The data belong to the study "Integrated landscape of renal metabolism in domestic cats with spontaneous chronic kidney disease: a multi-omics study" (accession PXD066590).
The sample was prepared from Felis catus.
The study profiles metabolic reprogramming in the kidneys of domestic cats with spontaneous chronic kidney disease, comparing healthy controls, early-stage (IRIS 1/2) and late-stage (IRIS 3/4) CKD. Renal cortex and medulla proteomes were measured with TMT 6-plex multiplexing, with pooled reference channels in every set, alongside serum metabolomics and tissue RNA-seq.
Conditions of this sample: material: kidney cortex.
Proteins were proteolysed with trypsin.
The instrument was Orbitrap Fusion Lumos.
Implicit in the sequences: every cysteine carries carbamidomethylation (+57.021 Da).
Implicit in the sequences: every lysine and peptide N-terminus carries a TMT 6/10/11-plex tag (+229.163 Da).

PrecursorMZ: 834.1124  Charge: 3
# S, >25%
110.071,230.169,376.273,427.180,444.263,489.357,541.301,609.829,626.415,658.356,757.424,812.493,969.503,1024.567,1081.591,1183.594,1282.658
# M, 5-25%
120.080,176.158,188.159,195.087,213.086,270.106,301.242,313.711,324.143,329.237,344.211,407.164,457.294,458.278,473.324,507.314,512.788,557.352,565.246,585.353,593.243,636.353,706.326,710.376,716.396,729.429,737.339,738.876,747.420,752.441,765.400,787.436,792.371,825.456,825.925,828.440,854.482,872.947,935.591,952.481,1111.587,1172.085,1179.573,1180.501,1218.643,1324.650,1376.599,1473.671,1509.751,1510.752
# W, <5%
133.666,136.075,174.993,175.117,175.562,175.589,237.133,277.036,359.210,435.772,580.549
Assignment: VDVDVPDVDVHGPDWHLK, secure
Formula: C108[13C]8H176N26[15N]2O33; Error: -0.4 ppm; Bonds covered: 14 of 17; Protein: AHNAK nucleoprotein (AHNAK, A0ABI8ARF9); Precursor neutral mass: 2499.315 Da; Order not shown by the fragments: V3-D4, V8-D9, P13-D14
Assignments: 110.071 is immonium H, 195.087 is internal HG, 213.086 is internal PD, 230.169 is intact tag, 237.133 is internal VH, 270.106 is internal GPD, 301.242 is a1, 313.711 is y3^2+, 324.143 is internal WH, 329.237 is b1, 376.273 is y1, 407.164 is internal HGPD, 427.180 is internal DVPD, 444.263 is b2, 489.357 is y2, 512.788 is y6^2+, 541.301 is y7^2+, 609.829 is y8^2+, 626.415 is y3, 658.356 is b4, 729.429 is a5, 738.876 is b12^2+, 757.424 is b5, 812.493 is y4, 828.440 is precursor-17^3+, 854.482 is b6, 969.503 is b7, 1024.567 is y6, 1081.591 is y7, 1183.594 is b9, 1218.643 is y8, 1282.658 is b10